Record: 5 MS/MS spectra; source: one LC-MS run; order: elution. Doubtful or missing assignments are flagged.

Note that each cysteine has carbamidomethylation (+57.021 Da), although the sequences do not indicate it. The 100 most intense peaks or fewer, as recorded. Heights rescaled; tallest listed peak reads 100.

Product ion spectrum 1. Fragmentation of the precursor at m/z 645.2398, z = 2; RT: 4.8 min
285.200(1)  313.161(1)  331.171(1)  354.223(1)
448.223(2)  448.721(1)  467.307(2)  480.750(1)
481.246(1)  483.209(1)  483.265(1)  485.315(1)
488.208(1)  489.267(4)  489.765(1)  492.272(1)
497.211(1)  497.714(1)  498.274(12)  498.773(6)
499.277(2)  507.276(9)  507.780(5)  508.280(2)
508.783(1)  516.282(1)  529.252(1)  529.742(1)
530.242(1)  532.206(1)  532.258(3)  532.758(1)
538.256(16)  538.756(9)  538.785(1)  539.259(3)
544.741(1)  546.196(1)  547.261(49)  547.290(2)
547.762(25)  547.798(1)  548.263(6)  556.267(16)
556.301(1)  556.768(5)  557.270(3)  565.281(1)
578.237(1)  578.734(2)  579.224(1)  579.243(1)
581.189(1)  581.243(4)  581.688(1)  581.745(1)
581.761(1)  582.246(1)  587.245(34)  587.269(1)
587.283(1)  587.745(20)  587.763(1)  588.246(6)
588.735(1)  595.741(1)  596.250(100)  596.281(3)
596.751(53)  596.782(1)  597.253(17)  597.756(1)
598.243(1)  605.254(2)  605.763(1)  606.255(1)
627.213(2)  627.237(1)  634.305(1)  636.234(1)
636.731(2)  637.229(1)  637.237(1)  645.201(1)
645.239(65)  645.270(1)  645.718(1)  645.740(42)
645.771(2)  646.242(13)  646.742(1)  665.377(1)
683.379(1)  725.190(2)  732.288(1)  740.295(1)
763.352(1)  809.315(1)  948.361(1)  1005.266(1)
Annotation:
y5 725.190
y7 1005.266
y8^2 581.189
b2 285.200
b4 565.281
b5 732.288
y3-98 331.171
y5-98 627.213
y6-98 740.295
y8-98^2 532.206
b3-98 354.223
b4-98 467.307
b5-98 634.305
b6-98 763.352
p-98^2 596.250
p-18^2 636.234
p-17^2 636.731
p^2 645.239
y8^2 13C 581.688
p-98^2 13C 596.751
p-98^2 13C2 597.253
p-98^2 13C3 597.756
p-17^2 13C 637.229
p-17^2 13C 637.237
p^2 13C 645.740
p^2 13C2 646.242
p^2 13C3 646.742
Best candidate: KRS[Phospho]IS[Phospho]ES[Phospho]SR
Confidence in the match: very weak
Alternative assignments: KRS[Phospho]IS[Phospho]ESS[Phospho]R [very weak]
Too few site-determining ions to place the modification firmly.
Observed mass: 1288.465 Da

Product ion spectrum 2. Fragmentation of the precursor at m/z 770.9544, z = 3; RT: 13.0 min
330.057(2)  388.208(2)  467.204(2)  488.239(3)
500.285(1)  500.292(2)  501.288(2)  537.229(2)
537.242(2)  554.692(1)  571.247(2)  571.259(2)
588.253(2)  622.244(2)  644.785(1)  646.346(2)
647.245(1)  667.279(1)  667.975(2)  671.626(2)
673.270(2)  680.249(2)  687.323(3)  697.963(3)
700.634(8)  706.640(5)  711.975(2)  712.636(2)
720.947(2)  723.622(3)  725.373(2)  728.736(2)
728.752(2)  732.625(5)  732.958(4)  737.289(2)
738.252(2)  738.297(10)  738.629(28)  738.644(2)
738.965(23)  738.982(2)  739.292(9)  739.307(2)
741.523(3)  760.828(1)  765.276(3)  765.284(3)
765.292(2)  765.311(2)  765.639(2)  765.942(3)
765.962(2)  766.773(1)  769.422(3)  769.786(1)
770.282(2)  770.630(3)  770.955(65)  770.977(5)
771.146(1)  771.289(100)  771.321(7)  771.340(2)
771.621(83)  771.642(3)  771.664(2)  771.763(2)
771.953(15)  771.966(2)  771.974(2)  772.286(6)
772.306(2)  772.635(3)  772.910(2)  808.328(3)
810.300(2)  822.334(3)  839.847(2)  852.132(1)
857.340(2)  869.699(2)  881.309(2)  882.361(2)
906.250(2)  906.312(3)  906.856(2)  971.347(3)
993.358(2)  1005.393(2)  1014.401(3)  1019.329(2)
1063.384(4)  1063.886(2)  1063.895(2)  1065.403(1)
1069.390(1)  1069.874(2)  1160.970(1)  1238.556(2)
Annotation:
y4 500.285
y5 667.279
y10^2 647.245
y16^3 680.249
y17^2 1063.384
b8 881.309
b12^2 728.752
b17^2 1019.329
y6-17 737.289
y15-98^2 906.856
y17-98^2 1014.401
b6-98 571.247
b11-98^2 622.244
p-98^3 738.297
p-17^3 765.276
p^3 770.955
p^3 13C 771.289
p^3 13C2 771.621
y17^2 13C 1063.886
Best candidate: GQSQTS[Phospho]PDHRS[Phospho]DTSS[Phospho]PEVR
Confidence in the match: weak
Alternative assignments: GQSQT[Phospho]SPDHRS[Phospho]DTSS[Phospho]PEVR [very weak]
Too few site-determining ions to place the modification firmly.
Observed mass: 2309.841 Da

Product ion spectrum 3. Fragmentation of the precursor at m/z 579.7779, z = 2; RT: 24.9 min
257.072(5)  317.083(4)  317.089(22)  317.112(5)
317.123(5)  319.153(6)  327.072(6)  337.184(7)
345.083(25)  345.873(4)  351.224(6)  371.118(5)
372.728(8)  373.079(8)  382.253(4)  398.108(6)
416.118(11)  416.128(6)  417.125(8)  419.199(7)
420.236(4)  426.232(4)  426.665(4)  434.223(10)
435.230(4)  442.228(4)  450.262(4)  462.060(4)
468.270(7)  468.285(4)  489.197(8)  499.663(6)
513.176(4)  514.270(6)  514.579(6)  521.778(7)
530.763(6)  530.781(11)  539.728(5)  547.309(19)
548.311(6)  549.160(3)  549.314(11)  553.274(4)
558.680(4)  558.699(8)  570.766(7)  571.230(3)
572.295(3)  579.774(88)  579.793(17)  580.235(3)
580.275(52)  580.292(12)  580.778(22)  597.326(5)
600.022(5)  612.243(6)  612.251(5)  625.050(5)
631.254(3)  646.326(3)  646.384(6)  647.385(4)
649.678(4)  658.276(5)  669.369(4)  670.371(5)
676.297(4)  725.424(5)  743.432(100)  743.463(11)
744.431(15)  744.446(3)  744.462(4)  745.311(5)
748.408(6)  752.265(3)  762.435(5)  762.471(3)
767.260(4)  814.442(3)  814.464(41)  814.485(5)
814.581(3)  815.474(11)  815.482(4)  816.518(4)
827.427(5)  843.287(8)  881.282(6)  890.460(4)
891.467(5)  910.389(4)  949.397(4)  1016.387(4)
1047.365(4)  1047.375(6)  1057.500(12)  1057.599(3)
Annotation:
y4 434.223
y5 547.309
y6 646.384
y7 743.432
y8 814.464
y9 1057.500
b2 345.083
b3 416.118
b4 513.176
b5 612.243
y7-18 725.424
b2-18 327.072
b3-18 398.108
a2 317.089
p-98^2 530.781
p-18^2 570.766
p^2 579.774
internal-PVISA 468.285
internal-PVISAE 597.326
y4 13C 435.230
y5 13C 548.311
p^2 13C 580.275
p^2 13C2 580.778
y6 13C 647.385
y7 13C 744.431
y8 13C 815.474
Best candidate: TY[Phospho]APVISAEK
Confidence in the match: very strong
Modified residues: phosphorylation on Y2; Precursor mass error: +3.7 ppm; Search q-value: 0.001; Observed mass: 1157.541 Da; Peptide ends: one end was not made by the enzyme

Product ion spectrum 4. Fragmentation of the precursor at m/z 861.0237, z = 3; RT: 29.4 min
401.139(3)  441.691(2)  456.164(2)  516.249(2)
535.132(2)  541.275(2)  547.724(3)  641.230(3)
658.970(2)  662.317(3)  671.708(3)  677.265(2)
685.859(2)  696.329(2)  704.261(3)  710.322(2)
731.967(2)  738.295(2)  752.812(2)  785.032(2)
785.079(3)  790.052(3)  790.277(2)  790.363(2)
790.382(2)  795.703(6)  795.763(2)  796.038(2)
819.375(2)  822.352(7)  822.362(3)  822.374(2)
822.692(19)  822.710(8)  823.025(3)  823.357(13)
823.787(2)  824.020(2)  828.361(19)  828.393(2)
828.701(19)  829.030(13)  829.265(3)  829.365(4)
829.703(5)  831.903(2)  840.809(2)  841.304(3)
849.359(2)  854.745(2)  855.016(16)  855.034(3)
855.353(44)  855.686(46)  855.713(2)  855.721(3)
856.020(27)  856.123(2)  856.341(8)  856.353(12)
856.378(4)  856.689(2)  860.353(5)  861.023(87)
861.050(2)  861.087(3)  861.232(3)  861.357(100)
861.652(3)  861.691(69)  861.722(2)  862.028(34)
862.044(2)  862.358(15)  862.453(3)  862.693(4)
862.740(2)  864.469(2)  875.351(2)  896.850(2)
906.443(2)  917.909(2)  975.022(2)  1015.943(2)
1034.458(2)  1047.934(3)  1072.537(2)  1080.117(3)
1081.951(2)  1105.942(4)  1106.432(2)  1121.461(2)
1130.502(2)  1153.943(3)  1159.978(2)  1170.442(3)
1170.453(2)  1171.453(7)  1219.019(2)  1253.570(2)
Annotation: none
Best candidate: none found
Observed mass: 2580.049 Da

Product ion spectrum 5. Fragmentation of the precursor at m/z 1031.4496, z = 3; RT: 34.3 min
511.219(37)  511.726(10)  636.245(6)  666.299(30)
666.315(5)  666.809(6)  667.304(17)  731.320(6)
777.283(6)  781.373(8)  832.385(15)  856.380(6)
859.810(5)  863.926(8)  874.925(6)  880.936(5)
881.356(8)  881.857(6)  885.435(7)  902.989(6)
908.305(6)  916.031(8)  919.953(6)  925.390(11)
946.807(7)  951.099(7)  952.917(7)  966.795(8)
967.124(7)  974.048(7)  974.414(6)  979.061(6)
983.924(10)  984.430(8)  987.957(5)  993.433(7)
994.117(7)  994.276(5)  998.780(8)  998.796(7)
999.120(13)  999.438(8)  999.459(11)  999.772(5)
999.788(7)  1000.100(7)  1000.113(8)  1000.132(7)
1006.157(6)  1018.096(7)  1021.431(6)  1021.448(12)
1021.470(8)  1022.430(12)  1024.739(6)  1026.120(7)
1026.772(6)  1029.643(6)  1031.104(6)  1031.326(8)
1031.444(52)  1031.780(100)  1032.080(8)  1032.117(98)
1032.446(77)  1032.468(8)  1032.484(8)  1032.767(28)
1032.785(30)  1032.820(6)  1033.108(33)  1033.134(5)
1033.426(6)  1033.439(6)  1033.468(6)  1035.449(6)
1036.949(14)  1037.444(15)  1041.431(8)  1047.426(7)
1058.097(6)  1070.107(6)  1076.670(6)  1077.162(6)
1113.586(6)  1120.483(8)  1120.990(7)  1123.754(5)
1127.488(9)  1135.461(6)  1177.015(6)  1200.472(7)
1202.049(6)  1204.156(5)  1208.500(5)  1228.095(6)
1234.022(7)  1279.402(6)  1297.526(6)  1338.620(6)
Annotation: none
Best candidate: unassigned
Observed mass: 3091.327 Da

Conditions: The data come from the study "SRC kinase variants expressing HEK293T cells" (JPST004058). In terms of species, the sample is from Homo sapiens. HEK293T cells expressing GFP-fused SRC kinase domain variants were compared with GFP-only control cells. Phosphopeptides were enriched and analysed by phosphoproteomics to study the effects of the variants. Sample conditions: strain: HEK293T; material: cell lysate; extract: TiO2 phosphopeptide enrichment. Proteolytic enzyme: trypsin.